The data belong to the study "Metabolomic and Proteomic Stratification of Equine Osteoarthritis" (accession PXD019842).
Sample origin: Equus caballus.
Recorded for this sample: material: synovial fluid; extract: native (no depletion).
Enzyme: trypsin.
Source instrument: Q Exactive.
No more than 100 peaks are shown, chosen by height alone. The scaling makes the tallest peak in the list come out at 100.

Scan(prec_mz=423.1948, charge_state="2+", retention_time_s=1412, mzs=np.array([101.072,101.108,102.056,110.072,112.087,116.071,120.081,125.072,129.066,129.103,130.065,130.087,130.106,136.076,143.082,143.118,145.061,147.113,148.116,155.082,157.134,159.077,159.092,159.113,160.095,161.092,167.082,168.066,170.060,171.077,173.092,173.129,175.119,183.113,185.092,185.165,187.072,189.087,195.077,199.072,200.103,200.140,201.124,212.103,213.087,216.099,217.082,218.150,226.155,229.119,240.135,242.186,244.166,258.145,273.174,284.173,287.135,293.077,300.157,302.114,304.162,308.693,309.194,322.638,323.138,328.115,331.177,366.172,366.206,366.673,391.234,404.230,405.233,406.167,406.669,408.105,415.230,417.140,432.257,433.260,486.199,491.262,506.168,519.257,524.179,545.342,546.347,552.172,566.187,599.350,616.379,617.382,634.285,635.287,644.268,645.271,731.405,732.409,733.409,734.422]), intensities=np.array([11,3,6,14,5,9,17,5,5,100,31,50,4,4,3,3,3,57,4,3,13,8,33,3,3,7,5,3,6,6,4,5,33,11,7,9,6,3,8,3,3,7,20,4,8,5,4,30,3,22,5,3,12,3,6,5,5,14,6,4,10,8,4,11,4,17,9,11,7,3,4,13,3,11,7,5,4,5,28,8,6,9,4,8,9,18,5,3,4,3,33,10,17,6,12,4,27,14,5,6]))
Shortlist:
1. NPDDWAK (0.99)
Theoretical neutral mass: 844.3715 Da | Mass error: +4.2 ppm | Backbone bonds with an ion: 6 of 6 | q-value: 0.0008 | Measured neutral mass: 844.375 Da
Peak assignments:
mz,ion
129.10,y(1)-H2O
147.11,y(1)
130.09,y(1)-NH3
159.09,immonium W
218.15,y(2)
201.12,y(2)-NH3
328.12,int PDD
634.29,y(5)
404.23,y(3)
366.17,y(6) 2+
519.26,y(4)
195.08,b(2)-NH3
200.14,y(2)-H2O
635.29,y(5) isotope
417.14,int DDW
212.10,b(2)
130.11,y(1)-H2O isotope
148.12,y(1) isotope
405.23,y(3) isotope
101.11,immonium K
366.67,y(6) 2+ isotope
160.10,immonium W isotope